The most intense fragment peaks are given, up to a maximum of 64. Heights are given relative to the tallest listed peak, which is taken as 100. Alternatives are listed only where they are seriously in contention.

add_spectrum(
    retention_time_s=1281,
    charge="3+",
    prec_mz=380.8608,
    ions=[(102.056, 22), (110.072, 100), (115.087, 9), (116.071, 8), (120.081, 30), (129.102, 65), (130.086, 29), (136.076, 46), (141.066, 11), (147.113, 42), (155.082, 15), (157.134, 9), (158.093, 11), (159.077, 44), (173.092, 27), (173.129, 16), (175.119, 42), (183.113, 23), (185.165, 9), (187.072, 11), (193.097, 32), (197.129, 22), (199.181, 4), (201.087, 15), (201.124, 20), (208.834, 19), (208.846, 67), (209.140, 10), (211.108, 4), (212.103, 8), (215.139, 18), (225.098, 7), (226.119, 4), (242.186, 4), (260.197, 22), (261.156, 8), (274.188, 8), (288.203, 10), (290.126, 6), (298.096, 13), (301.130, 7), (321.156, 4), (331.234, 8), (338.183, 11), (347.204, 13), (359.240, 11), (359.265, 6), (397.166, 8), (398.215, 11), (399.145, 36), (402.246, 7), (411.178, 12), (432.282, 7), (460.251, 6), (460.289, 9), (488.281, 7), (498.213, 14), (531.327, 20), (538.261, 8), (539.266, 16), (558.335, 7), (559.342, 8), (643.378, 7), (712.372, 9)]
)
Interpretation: DAELNSLHNK
Confidence: 95%
Formula: C47H77N15O18 | Precursor mass error: +3.0 ppm | Backbone bonds with an ion: 5 of 9
Ion assignments: {"147.113": "y1 +K", "261.156": "y2 +N", "398.215": "y3 +H", "712.372": "y6 +NSL", "187.072": "b2 +DA", "129.102": "y1-H2O", "130.086": "y1-NH3", "159.077": "a2", "338.183": "internal SLH", "102.056": "imm. E", "110.072": "imm. H"}

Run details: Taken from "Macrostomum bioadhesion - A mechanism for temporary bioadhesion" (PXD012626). Sample: Macrostomum lignano. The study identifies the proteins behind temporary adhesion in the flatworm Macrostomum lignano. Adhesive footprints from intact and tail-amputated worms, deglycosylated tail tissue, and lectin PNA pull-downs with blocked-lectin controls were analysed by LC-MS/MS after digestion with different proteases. Experimental condition: strain: DV1; material: tail tissue; extract: deglycosylated. Proteins were digested with trypsin. How were the spectra acquired? On Q Exactive, using HCD.